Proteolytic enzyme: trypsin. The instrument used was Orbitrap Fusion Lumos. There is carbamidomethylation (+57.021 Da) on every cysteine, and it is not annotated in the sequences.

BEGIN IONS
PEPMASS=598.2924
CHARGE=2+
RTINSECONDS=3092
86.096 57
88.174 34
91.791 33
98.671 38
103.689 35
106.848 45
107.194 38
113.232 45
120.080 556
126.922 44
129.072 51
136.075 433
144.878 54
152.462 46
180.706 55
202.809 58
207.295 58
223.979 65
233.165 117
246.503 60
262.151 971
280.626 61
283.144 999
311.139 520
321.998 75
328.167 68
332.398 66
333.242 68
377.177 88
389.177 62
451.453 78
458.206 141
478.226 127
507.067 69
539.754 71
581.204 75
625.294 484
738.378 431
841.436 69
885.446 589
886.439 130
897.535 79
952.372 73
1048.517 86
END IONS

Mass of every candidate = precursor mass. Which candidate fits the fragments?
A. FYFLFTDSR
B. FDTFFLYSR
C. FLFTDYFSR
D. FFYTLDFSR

A; FYFLFTDSR.

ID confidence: 0.99
Fragment matches:
m/z 262.151: y2
m/z 377.177: y3
m/z 478.226: y4
m/z 625.294: y5
m/z 738.378: y6
m/z 885.446: y7
m/z 1048.517: y8
m/z 311.139: b2
m/z 458.206: b3
m/z 283.144: a2
m/z 86.096: L/I immonium
m/z 120.080: F immonium
m/z 136.075: Y immonium